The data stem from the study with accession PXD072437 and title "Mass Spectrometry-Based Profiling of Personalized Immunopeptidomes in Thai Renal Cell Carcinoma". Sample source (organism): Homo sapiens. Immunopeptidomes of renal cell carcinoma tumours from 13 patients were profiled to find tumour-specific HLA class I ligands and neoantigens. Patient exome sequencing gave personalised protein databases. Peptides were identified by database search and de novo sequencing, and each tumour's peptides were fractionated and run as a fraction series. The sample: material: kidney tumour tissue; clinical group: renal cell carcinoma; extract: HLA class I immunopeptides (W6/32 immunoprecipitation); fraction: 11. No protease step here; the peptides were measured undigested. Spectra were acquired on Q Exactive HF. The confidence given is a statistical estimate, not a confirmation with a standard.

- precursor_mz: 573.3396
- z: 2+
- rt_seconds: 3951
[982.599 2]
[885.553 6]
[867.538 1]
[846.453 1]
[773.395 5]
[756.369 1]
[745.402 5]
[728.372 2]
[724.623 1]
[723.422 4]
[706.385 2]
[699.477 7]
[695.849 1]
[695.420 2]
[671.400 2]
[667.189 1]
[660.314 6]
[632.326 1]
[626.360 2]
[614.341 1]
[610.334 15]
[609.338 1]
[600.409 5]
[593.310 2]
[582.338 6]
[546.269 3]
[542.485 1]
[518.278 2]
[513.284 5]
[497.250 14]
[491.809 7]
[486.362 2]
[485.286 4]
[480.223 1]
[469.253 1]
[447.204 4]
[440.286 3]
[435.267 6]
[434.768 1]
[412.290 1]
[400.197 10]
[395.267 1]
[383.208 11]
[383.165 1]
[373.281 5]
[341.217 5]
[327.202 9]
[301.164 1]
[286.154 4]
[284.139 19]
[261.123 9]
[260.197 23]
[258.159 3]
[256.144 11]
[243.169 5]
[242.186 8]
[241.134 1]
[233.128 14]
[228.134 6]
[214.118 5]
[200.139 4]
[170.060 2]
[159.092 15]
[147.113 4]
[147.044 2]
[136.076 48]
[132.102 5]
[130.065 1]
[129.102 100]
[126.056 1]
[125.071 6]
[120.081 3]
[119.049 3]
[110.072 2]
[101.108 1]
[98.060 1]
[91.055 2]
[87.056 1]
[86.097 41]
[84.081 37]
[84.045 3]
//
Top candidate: YPWVNILKI [firm]
Modifications: none
Theoretical neutral mass: 1144.6645 Da
Backbone bonds with an ion: 8 of 8
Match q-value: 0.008
Protein: Tyrosine-protein phosphatase non-receptor type 3 (PTPN3, P26045)
Organism: Homo sapiens
Assignments: {"132.102": "y1", "260.197": "y2", "373.281": "y3", "486.362": "y4", "600.409": "y5", "699.477": "y6", "885.553": "y7", "982.599": "y8", "491.809": "y8^2", "261.123": "b2", "447.204": "b3", "546.269": "b4", "660.314": "b5", "773.395": "b6", "242.186": "y2-H2O", "243.169": "y2-NH3", "434.768": "y7-NH3^2", "756.369": "b6-NH3", "233.128": "a2", "518.278": "a4", "745.402": "a6", "327.202": "int VNI", "341.217": "int NIL", "383.208": "int PWV", "400.197": "int WVN", "440.286": "int VNIL", "497.250": "int PWVN", "513.284": "int WVNI", "610.334": "int PWVNI", "723.422": "int PWVNIL", "84.081": "imm K-NH3", "86.097": "imm L/I", "87.056": "imm N", "101.108": "imm K", "136.076": "imm Y", "159.092": "imm W"}